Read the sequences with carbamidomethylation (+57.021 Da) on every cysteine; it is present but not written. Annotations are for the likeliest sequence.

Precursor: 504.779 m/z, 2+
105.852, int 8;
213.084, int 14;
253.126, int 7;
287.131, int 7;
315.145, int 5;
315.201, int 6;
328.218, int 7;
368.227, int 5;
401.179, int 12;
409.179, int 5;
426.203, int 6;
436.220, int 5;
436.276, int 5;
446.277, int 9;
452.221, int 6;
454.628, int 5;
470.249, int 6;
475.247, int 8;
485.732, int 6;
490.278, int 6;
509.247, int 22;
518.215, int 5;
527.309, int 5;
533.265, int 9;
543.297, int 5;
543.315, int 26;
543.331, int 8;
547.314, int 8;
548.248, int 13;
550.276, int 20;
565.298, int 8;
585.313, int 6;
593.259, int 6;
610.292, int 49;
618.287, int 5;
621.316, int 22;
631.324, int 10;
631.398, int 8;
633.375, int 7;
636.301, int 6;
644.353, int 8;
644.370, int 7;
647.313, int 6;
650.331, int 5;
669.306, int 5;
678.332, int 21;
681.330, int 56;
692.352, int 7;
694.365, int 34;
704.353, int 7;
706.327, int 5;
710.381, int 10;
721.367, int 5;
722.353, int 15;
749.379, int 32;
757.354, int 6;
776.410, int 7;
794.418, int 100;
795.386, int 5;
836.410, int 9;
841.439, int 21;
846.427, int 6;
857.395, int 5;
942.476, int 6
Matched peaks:
mz,ion
452.221,y(4)
509.247,y(5)
610.292,y(6)
681.330,y(7)
794.418,y(8)
328.218,b(3)
593.259,y(6)-NH3
776.410,y(8)-H2O
Candidates, best first:
1. TILATGGYGR, probability 99%
Mods: none
Theoretical neutral mass: 1007.5400 Da
Cleavages seen: 5 of 9
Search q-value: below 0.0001
Source protein: Probable succinate dehydrogenase [ubiquinone] flavoprotein subunit, mitochondrial (sdh1, Q9UTJ7)
Location: 245-254
Protein's organism: Schizosaccharomyces pombe
Precursor neutral mass: 1007.543 Da
Residues whose order the peaks leave open: T1-I2, G7-R10

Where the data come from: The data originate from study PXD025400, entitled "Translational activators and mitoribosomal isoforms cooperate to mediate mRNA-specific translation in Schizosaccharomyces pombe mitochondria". Sample origin: Schizosaccharomyces pombe 927. Digestion was done with trypsin. Acquisition was done on timsTOF Pro.